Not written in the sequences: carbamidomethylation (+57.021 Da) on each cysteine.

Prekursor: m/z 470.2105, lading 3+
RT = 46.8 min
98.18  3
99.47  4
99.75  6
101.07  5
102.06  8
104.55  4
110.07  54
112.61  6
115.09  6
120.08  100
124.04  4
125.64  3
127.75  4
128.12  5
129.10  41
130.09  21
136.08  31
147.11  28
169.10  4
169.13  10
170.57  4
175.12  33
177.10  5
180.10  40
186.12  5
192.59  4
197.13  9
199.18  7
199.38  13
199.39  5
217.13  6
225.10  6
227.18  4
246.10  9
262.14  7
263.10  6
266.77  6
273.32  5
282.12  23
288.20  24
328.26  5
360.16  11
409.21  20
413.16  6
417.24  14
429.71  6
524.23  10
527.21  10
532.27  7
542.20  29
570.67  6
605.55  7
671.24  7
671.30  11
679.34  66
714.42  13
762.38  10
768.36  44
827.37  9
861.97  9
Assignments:
| m/z | ion |
|---|---|
| 102.06 | immonium E |
| 110.07 | immonium H |
| 120.08 | immonium F |
| 129.10 | a2 |
| 130.09 | y1-NH3 |
| 147.11 | y1 |
| 262.14 | y2 |
| 282.12 | internal-GSH |
| 360.16 | internal-PFD |
| 409.21 | y3 |
| 413.16 | internal-GSHM |
| 524.23 | y4 |
| 671.30 | y5 |
| 768.36 | y6 |
Peptide call: VGSHMEPFDFDK
Assignment confidence: 99%
Chemical formula: C63H89N15O20S; Bond coverage: 6 of 11; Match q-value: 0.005; Stretches of unproven order: V1-E6

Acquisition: Derived from Schistosoma mansoni. Experimental condition: material: esophageal fragment of adult worm; time: adult, 45 days after mouse infection. The peptides come from proteins digested with trypsin. Data were collected on Q Exactive HF.